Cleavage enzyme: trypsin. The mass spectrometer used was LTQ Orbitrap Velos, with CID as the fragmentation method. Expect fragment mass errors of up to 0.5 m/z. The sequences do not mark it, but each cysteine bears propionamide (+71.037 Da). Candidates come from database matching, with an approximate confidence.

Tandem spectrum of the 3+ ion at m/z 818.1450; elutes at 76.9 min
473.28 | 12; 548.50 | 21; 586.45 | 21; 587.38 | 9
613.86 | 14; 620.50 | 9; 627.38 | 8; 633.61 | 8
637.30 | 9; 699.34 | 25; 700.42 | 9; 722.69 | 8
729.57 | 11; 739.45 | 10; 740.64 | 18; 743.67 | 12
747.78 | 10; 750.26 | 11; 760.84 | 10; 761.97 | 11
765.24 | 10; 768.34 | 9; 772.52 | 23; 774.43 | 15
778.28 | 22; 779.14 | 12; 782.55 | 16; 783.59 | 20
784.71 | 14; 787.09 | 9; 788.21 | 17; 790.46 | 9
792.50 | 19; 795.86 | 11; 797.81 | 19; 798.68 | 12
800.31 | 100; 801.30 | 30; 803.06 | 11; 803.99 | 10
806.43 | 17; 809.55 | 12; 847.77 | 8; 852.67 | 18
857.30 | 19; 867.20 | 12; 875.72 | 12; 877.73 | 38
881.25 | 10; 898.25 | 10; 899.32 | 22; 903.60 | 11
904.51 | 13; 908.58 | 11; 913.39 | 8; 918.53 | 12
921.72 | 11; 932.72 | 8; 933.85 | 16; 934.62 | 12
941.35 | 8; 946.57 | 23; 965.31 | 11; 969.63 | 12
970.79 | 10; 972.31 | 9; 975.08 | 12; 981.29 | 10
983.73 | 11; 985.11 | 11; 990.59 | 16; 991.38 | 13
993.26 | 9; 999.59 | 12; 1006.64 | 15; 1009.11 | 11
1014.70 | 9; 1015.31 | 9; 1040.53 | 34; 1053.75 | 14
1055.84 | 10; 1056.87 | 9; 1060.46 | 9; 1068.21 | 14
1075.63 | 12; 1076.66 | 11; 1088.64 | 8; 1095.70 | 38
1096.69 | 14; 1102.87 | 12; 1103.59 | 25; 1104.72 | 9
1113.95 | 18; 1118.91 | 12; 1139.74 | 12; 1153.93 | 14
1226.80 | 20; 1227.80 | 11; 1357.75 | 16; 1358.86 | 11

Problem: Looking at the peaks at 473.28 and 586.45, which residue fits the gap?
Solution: A residue mass of 113.08, that of leucine or isoleucine (L/I), matches the observed gap of 113.17.

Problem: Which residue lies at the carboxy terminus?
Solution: Arginine [R].

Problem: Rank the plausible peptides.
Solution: LIDIGVEPYLLMPSLVLIVAQR (prob. 99%)

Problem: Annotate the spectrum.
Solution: y4 473.28; y5 586.45; y5 iso1 587.38; y11 2+ or b11 2+ 613.86; y15 2+ 857.30; b16 2+ 877.73; y16 2+ 921.72; b19 2+ 1040.53; y10 1095.70; y10 iso1 1096.69; y20 2+ 1113.95; b21 2+ 1139.74; y11 or b11 1226.80; b12 1357.75; b12 iso1 1358.86